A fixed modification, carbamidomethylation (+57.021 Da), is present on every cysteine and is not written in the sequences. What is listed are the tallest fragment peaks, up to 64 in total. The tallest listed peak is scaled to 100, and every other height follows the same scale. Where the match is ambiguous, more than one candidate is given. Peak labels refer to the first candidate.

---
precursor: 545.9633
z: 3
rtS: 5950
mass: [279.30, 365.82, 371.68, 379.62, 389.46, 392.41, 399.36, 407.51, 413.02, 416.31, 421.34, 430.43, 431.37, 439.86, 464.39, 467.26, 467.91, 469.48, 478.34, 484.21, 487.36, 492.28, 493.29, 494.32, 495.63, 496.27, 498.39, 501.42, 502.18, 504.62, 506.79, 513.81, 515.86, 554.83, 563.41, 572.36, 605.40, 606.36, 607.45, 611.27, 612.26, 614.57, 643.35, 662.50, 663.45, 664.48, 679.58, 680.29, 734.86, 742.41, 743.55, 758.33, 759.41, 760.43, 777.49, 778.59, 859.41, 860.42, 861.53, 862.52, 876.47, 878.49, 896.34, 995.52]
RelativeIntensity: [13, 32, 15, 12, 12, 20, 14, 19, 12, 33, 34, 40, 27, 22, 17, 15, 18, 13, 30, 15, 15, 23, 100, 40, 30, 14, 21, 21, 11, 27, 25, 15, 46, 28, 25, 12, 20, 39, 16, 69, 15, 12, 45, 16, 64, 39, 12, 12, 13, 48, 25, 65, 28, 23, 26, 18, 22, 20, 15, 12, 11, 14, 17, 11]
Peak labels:
y3 279.30
b6 2+ 379.62
y8 2+ 389.46
y4 392.41
b7-H2O 2+ 421.34
b7 2+ 430.43
y9 2+ 439.86
b8-H2O 2+ 478.34
b8 2+ 487.36
y5 493.29
y5 isotope 494.32
b9 2+ 515.86
b10-H2O 2+ 563.41
b10 2+ 572.36
y6 606.36
y6 isotope 607.45
b5 611.27
b5 isotope 612.26
y7 663.45
b6 758.33
b6 isotope 759.41
y8 777.49
b7 859.41
y9 878.49
Putative IDs:
* DR(+6)EGFFTNGLTLGAK(+4) 99%
Modified residues: a heavy SILAC label on R2 and a SILAC label on K15; Molecular formula: C66[13C]6H108[2H]4N20O23; Theoretical neutral mass: 1634.8662 Da; Precursor mass error: +1.2 ppm; Intensity explained: 49%; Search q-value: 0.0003; Precursor neutral mass: 1634.868 Da; Order taken from the database: D1-F5, G13-K15

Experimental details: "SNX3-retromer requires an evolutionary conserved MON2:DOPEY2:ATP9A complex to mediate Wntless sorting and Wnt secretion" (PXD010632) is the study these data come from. The origin of the sample is Homo sapiens. Sample details: strain: RPE-1; material: cell lysate; extract: GFP nanotrap immunoprecipitation; silac channels: GFP (light), GFP-SNX3 (medium), GFP-SNX12 (heavy). Proteins were cut into peptides with trypsin. Peptides were fragmented with CID and the spectra were recorded on LTQ Orbitrap Velos. Low-resolution MS/MS; allow 0.5 m/z on fragment masses.